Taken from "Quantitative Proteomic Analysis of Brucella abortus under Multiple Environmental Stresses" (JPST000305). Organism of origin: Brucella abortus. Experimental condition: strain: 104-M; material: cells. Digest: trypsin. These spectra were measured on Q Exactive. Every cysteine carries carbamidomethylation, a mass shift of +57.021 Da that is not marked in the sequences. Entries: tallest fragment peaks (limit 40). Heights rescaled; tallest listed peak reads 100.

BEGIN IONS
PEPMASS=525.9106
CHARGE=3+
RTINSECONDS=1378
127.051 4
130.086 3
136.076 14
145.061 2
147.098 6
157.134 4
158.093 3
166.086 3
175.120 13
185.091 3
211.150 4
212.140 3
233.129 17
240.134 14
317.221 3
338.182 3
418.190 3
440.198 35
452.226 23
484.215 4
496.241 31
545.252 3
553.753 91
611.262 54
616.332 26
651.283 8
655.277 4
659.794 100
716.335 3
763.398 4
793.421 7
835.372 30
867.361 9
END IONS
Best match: GSLPDDRPGNDNYR (very high)
Elemental formula: C64H98N22O25; Theoretical neutral mass: 1574.7073 Da; Error: +1.7 ppm; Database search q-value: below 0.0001; Taxon: Brucella abortus; Order taken from the database: G1-S2, P8-D11
Annotated peaks:
y1+ 175.12
y2+ 338.18
y3+ 452.23
y7+ 835.37
y7++ 418.19
y8++ 496.24
y9++ 553.75
y10++ 611.26
y11++ 659.79
y11+++ 440.20
y12++ 716.34
b2+ 145.06
y1-NH3+ 158.09
y11-NH3++ 651.28
b2-H2O+ 127.05
b3-H2O+ 240.13
int. PDDR 484.22
Imm-Y 136.08